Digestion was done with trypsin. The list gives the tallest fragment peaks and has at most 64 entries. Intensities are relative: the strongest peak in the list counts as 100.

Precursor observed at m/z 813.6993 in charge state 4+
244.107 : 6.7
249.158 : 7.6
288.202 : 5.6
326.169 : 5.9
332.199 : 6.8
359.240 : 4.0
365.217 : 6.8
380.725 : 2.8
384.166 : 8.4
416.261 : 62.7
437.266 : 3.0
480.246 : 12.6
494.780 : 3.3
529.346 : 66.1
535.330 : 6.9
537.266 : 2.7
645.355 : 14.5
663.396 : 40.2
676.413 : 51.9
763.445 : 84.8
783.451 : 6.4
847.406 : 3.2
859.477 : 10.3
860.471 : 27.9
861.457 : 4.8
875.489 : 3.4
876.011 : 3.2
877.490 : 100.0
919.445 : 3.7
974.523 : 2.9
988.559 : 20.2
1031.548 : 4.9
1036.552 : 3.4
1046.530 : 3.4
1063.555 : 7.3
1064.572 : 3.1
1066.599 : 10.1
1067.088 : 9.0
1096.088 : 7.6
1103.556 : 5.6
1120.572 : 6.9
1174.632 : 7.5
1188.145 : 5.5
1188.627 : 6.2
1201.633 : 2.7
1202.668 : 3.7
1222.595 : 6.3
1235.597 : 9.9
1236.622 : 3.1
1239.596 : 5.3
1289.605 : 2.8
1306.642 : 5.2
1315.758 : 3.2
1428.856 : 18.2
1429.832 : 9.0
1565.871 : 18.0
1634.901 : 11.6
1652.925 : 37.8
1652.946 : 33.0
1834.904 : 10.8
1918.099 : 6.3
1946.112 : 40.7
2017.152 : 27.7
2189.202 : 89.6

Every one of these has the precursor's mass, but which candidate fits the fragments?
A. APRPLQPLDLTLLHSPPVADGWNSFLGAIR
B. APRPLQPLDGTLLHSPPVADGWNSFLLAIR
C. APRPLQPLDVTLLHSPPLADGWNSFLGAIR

A: APRPLQPLDLTLLHSPPVADGWNSFLGAIR.

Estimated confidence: confident
Peak annotations: 244.107 internal GW, 288.202 y2, 326.169 internal PLD, 332.199 b6(2+), 359.240 y3, 365.217 internal PPVA, 380.725 b7(2+), 416.261 y4, 437.266 b8(2+), 480.246 internal PPVAD, 494.780 b9(2+), 529.346 y5, 535.330 b5, 537.266 internal PPVADG, 663.396 b6, 676.413 y6, 763.445 y7, 783.451 b14(2+), 859.477 y8-H2O, 860.471 y8-NH3, 875.489 b16(2+), 877.490 y8, 988.559 b9, 1046.530 y9-NH3, 1063.555 y9, 1066.599 b20(2+), 1103.556 y10-NH3, 1120.572 y10, 1188.145 b22(2+), 1202.668 b11, 1235.597 y11, 1289.605 y12-NH3, 1306.642 y12, 1315.758 b12, 1428.856 b13, 1652.946 b15, 1946.112 b18, 2017.152 b19, 2189.202 b21